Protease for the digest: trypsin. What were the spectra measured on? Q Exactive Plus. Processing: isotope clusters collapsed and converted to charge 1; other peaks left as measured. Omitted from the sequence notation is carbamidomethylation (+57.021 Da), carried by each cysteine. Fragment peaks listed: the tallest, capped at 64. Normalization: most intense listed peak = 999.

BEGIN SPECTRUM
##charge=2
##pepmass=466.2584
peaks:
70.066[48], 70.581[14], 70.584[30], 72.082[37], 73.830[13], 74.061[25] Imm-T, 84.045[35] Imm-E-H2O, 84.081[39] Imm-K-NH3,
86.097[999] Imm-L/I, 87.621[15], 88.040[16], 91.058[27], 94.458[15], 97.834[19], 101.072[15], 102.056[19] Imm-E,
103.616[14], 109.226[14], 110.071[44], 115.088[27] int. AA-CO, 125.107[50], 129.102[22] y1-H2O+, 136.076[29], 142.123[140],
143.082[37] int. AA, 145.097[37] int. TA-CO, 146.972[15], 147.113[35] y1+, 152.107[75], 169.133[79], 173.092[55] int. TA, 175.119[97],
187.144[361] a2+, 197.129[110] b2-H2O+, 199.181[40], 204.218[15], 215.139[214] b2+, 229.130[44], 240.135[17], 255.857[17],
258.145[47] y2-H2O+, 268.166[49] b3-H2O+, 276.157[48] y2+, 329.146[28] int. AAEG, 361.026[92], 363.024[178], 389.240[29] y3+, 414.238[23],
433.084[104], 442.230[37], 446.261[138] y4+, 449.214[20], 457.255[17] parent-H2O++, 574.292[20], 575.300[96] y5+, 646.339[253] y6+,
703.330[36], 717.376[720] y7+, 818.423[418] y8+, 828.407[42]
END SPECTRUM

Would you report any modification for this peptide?
No, there is none to report.

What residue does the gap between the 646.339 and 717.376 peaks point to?
Gap: 71.037 | Match: alanine (A) | Residue mass: 71.037

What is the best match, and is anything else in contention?
LTAAEGLEK, 99%

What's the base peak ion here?
m/z 86.097 is assigned as Imm-L/I, that is, the immonium ion of leucine or isoleucine.

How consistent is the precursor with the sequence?
The calculated m/z comes out at 466.2584, for an error of 0.0 ppm.